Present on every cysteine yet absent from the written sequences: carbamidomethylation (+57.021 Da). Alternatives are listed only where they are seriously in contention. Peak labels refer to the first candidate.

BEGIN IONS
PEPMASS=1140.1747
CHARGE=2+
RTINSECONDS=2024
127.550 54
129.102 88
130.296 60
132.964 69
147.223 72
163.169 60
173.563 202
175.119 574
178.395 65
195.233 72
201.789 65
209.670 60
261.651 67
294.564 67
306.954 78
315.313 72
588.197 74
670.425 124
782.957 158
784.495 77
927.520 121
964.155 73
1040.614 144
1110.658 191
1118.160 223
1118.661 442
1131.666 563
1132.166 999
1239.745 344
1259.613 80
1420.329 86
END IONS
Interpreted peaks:
175.119	y(1)
1239.745	y(11)
670.425	b(6)
927.520	b(8)
1040.614	b(9)
1131.666	p-NH3(2+)
1132.166	p-NH3(2+) 13C
What it could be: {"LISSLREQLPPTTVQTIVKR": "low, 60%"}
Neutral mass: 2278.335 Da

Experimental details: Proteolytic enzyme: trypsin. Instrument of acquisition: Orbitrap Fusion.